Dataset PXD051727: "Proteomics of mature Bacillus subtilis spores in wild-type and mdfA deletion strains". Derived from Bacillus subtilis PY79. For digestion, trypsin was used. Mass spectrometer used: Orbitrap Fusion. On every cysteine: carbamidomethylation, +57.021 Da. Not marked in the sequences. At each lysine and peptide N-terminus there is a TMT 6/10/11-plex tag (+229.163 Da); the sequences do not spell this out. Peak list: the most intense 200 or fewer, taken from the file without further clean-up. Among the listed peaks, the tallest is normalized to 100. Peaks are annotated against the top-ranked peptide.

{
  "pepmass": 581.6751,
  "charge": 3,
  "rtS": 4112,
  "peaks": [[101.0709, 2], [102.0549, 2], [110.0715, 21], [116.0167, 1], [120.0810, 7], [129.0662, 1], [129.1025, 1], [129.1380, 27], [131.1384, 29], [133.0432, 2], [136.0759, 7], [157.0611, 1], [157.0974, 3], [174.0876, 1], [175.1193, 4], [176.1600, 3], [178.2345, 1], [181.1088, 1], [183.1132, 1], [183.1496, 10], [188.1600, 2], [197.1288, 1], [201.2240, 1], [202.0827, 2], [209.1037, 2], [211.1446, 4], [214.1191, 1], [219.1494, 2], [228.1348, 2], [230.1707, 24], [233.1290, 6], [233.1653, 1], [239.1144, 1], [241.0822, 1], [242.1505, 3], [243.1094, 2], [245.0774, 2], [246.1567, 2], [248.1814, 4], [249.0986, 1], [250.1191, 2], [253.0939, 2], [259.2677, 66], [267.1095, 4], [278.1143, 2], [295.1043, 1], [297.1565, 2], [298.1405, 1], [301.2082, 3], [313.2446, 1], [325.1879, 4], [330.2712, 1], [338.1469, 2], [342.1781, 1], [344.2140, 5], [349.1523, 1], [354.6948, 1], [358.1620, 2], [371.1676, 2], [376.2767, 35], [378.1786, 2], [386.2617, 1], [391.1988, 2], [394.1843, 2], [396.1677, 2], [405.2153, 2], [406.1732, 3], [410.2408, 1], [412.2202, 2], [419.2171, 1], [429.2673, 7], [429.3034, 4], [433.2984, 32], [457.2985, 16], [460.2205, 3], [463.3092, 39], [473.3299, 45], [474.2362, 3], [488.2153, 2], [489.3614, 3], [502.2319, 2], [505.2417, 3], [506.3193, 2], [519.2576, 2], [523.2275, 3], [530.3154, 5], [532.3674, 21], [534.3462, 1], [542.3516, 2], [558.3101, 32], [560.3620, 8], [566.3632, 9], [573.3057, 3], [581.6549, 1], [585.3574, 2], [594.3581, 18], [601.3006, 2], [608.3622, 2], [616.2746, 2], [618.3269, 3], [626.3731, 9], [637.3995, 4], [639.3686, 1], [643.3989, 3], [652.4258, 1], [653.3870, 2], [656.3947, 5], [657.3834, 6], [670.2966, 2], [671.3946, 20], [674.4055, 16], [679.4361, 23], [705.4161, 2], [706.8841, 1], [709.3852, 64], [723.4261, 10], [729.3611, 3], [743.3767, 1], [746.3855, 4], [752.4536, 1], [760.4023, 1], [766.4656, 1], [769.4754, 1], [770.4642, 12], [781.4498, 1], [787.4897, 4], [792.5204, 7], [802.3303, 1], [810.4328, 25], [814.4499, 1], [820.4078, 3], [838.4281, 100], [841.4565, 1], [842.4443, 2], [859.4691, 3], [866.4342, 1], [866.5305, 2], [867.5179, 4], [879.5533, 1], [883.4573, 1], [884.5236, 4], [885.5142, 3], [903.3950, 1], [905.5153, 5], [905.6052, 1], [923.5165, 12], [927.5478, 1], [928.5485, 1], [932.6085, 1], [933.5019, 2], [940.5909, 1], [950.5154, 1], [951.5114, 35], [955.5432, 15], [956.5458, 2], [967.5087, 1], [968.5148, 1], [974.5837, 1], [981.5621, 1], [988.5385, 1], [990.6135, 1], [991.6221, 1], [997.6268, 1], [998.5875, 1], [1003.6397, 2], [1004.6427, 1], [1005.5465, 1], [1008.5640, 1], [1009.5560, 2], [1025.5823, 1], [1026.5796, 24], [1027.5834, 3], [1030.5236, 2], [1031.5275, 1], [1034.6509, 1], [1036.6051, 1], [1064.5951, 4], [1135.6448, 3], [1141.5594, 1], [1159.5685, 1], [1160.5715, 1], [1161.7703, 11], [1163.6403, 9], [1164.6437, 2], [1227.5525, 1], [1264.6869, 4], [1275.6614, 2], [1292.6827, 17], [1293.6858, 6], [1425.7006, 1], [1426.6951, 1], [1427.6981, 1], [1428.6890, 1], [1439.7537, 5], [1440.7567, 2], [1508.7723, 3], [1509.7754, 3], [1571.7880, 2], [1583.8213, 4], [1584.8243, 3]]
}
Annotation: 376.2767 (y1), 433.2984 (y2), 532.3674 (y3), 679.4361 (y4), 792.5204 (y5), 905.6052 (y6), 1034.6509 (y7), 344.2140 (b1), 457.2985 (b2), 594.3581 (b3), 709.3852 (b4), 838.4281 (b5), 951.5114 (b6), 1064.5951 (b7), 933.5019 (b6-H2O), 429.3034 (a2), 566.3632 (a3), 810.4328 (a5), 923.5165 (a6), 1036.6051 (a7), 129.1025 (int. VG-CO), 157.0974 (int. VG), 245.0774 (int. DE), 253.0939 (int. HD), 358.1620 (int. DEL), 102.0549 (immonium E), 110.0715 (immonium H), 120.0810 (immonium F), 230.1707 (cleaved tag), 129.1380 (reporter), 131.1384 (reporter)
Possible identities:
  NIHDELLFVGK, probability 99%
Formula: C75[13C]8H133N17[15N]2O21
Precursor mass error: -5.6 ppm
Cleavages seen: 10 of 10
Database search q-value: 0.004
Precursor neutral mass: 1742.003 Da
Termini: one end was not made by the enzyme
Residues whose order the peaks leave open: none